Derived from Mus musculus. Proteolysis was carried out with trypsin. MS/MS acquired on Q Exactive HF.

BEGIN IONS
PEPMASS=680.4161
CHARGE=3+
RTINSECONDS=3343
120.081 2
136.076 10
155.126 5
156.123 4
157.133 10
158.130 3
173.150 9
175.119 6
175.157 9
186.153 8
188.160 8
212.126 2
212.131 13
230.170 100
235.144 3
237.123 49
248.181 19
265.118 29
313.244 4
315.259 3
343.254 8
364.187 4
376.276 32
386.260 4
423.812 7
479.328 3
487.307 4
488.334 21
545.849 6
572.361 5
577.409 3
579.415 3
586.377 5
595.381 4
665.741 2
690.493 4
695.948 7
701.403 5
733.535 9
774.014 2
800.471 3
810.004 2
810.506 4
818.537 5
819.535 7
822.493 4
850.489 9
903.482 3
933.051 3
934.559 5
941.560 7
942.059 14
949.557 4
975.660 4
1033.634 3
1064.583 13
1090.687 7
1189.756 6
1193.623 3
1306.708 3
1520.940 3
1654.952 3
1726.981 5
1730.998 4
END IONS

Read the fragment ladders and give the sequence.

The precursor ion at m/z 680.4161 carries charge 3+, so its neutral mass is 2038.226 Da.

y ladder, starting at 19.018 for water plus a proton, read from the C-terminus:
y1 376.276: +357.258 = K(+229.16)
y2 733.535: +357.259 = K(+229.16)
y4 975.660: +242.125 = tentatively E + L/I, order unknown
y5 1090.687: +115.027 = D
y6 1189.756: +99.069 = V
Delta mass, final y ion to intact peptide (MH+): 849.48 = a stretch that the mass alone does not identify

b series read N-terminus first; origin at a proton (1.007):
b2 265.118: +264.111 = tentatively T + Y, order unknown
b3 364.187: +99.069 = V
b5 850.489: +486.302 = tentatively E + K(+229.16), order unknown
b6 949.557: +99.068 = V
b7 1064.583: +115.026 = D
b8 1193.623: +129.040 = E
b9 1306.708: +113.085 = L/I
From the last b ion up to MH+ less water: 714.52 = possibly K(+229.16) + K(+229.16)

Partial sequence: <264.111>V<486.302>VDELK(tmt)K(tmt). L stands for leucine or isoleucine, which have the same mass.

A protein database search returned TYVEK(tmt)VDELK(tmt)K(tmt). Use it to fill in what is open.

264.111 = TY (calculated 264.111)
486.302 = EK(tmt) (calculated 486.300)
Total: 2038.228 Da calculated, 2038.226 Da from the precursor.

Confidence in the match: 0.99
Peak assignments: 230.170 = cleaved tag, 237.123 = a(2)+, 376.276 = y(1)+, 265.118 = b(2)+, 488.334 = y(4)++, 1064.583 = b(7)+, 136.076 = Imm-Y, 850.489 = b(5)+, 733.535 = y(2)+, 1090.687 = y(5)+, 423.812 = y(3)++, 545.849 = y(5)++, 1189.756 = y(6)+, 701.403 = internal EK(tmt)VD, 586.377 = y(6)-H2O++, 572.361 = internal K(tmt)VD, 487.307 = internal EK(tmt), 595.381 = y(6)++, 822.493 = a(5)+, 975.660 = y(4)+, 364.187 = b(3)+, 949.557 = b(6)+, 1193.623 = b(8)+, 479.328 = y(4)-H2O++, 1306.708 = b(9)+, 774.014 = y(7)++